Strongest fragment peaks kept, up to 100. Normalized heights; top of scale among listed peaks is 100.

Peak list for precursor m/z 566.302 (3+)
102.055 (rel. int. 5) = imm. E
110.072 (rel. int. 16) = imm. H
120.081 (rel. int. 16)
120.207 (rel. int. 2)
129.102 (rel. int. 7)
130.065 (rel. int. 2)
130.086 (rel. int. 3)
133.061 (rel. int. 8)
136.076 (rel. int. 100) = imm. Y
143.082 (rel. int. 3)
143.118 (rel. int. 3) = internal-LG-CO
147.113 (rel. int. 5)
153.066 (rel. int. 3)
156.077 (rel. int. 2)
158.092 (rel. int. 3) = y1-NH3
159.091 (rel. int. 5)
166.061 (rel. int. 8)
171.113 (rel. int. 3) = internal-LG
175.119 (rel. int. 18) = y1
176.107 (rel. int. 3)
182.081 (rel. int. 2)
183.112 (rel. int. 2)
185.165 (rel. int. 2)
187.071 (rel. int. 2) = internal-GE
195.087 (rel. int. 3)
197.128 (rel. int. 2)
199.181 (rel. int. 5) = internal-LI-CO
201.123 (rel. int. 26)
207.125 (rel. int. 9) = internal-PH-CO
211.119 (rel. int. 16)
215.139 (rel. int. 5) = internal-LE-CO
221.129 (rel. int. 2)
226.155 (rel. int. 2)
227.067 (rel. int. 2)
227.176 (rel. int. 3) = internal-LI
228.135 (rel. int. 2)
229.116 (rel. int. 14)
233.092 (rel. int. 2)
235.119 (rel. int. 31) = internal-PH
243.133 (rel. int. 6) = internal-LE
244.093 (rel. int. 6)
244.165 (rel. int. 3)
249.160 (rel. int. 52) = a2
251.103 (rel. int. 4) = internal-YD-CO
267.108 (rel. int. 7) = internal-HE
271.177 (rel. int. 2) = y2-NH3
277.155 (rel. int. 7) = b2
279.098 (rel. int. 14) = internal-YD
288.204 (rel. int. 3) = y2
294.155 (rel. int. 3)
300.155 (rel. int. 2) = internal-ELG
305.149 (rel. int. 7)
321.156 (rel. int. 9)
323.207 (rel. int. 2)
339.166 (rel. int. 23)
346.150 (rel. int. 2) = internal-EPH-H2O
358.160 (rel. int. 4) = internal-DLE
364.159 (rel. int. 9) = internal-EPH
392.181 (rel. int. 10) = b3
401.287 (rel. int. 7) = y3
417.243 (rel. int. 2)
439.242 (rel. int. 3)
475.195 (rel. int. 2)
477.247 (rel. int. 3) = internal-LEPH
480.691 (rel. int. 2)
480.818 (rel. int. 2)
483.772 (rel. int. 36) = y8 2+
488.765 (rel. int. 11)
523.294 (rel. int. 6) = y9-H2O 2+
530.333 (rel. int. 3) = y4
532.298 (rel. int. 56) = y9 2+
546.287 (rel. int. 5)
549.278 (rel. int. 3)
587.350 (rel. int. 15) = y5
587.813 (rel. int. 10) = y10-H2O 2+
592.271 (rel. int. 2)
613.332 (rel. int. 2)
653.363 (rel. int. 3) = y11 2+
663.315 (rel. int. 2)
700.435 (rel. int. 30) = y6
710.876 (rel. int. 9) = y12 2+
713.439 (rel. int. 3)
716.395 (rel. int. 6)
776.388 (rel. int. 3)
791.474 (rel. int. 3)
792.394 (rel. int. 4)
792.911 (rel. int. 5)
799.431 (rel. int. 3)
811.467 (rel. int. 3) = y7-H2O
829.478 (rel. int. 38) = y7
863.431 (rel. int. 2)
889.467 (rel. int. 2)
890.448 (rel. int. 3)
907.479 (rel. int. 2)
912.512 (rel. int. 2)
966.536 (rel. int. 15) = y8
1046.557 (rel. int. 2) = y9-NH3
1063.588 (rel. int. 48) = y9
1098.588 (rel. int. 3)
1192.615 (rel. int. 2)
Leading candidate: LYDLEPHELGELIR
Assignment confidence: confident, 99%
Chemical formula: C77H121N19O24
Monoisotopic mass: 1695.8832 Da
Explained intensity: 69%

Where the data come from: Source species: Drosophila melanogaster. Protein digestion was performed with trypsin. Data were collected with HCD fragmentation on Q Exactive.